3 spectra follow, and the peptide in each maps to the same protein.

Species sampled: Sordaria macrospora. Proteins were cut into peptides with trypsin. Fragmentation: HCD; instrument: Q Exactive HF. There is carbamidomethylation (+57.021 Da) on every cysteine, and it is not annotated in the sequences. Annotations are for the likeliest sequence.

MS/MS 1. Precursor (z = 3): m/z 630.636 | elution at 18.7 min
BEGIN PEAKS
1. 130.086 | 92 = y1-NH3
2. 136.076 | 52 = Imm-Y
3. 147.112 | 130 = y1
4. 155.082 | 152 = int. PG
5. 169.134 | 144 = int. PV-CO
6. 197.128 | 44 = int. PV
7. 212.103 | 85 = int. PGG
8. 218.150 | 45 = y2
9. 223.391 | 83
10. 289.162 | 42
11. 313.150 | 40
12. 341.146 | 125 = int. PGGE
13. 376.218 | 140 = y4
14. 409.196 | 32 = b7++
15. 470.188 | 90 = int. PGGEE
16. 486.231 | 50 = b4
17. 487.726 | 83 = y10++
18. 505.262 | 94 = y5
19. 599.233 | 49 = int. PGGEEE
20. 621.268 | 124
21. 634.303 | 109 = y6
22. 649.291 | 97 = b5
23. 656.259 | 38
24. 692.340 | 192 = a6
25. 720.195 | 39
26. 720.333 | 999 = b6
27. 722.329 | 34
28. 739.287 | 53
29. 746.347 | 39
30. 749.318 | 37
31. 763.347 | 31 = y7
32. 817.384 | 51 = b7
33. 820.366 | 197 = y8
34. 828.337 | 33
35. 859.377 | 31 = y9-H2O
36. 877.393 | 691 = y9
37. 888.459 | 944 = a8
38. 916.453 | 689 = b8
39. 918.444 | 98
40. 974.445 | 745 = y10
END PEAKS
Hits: {"VDRDYAPVPGGEEEGTAK": "very strong, 99%"}

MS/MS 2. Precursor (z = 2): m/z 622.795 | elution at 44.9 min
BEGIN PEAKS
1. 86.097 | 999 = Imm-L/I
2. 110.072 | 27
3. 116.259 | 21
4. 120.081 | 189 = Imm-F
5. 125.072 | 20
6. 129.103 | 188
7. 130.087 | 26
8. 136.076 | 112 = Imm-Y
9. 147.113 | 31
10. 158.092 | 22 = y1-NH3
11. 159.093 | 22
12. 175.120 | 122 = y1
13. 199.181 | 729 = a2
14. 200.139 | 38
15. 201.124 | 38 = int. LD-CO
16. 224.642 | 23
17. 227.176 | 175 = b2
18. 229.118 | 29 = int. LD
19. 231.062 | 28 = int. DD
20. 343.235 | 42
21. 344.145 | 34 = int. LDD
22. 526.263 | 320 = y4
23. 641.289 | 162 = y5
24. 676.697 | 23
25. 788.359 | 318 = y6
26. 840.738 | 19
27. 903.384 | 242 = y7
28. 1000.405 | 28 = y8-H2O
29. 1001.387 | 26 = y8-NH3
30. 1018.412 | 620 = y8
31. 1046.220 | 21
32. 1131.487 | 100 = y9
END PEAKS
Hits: {"LLDDFDTYSR": "very strong, 99%"}

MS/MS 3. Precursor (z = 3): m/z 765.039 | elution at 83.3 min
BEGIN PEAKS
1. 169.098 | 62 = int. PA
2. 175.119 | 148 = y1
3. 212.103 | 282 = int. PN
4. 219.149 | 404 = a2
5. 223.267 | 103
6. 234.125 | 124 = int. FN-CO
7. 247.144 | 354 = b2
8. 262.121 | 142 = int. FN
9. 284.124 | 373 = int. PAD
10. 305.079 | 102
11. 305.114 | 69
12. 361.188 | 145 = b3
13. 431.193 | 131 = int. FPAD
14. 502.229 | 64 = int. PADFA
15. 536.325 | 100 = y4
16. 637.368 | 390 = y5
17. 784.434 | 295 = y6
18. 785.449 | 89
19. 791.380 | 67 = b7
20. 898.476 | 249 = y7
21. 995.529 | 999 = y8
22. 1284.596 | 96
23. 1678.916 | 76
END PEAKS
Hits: {"VFNFPADFASSDPNFTTLFR": "very strong, 99%"}

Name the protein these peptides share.
SHSP domain-containing protein (SMACR_05679, A0A8S8ZEY1).

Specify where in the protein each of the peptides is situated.
VFNFPADFASSDPNFTTLFR (2-21), LLDDFDTYSR (22-31), VDRDYAPVPGGEEEGTAK (112-129).

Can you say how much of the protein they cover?
Out of 223 residues, 48; that is 22%.